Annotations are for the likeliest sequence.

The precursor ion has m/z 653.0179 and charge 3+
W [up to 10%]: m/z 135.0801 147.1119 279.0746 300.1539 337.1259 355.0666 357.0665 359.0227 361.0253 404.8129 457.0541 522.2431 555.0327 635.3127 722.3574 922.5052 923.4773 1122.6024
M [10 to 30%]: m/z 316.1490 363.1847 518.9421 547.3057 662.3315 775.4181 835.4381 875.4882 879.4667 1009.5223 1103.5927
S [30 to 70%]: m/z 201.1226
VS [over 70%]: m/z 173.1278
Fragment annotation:
y1 +K	147.1119
y3 +SE	363.1847
y5 +AI	547.3057
y6 +D	662.3315
y7 +I	775.4181
y9 +SF	1009.5223
y10 +L	1122.6024
b2 +TV	201.1226
b7	722.3574
b8 +I	835.4381
a2	173.1278
int(IDA)	300.1539
Putative IDs:
* TVNQAHAILSFIDAISEK (confident, 99%)
Modified residues: none | Monoisotopic mass: 1956.0316 Da | Intensity explained: 64% | Bonds covered: 9 of 17 | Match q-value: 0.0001 | Source protein: RNA cytidine acetyltransferase (KRE33, P53914) | Taxon: Saccharomyces cerevisiae | Precursor neutral mass: 1956.032 Da | Residues the ladder does not order: T1-V2, N3-A7, S10-F11, A14-I15, S16-E17

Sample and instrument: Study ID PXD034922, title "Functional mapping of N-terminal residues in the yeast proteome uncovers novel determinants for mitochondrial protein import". The sample was prepared from Saccharomyces cerevisiae. Conditions of this sample: strain: BY4741; material: cells; genotype: NAT3-protein A tagged; treatment: bait Nat3p (NatB); extract: IgG affinity purification of translating ribosomes (sel-TRAP). Digested with trypsin. Mass spectrometer Q Exactive, fragmentation HCD.